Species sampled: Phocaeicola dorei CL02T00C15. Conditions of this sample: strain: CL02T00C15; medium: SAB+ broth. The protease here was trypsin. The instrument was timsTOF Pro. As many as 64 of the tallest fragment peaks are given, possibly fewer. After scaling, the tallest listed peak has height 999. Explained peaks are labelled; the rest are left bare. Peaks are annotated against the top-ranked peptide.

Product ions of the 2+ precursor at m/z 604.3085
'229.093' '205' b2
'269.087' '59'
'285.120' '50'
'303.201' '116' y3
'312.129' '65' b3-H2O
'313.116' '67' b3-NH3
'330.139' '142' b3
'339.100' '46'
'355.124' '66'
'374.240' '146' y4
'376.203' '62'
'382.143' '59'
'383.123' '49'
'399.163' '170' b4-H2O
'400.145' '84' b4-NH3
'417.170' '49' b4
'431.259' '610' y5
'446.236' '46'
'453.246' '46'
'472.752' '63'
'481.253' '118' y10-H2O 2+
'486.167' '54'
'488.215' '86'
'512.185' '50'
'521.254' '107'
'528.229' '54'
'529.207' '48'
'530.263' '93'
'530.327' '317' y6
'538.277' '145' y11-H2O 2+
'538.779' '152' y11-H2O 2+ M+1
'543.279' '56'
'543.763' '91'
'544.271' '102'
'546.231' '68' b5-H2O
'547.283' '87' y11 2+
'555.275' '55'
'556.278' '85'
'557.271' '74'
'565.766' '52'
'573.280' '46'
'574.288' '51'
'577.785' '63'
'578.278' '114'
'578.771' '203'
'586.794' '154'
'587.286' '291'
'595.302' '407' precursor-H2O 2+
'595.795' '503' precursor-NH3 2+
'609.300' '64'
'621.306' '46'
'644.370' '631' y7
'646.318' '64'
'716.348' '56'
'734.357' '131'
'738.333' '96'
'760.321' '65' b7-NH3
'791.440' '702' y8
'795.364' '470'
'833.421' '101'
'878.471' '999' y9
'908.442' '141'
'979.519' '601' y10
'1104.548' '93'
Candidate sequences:
1) NNTSFNVGAGVK (prob. 99%)
PTMs: none
Calculated monoisotopic mass: 1206.5993 Da
Mass error: +2.6 ppm
Share of listed intensity explained: 63%
Bonds covered: 9 of 11
Species: Phocaeicola dorei
Neutral mass: 1206.602 Da
Order not shown by the fragments: G10-K12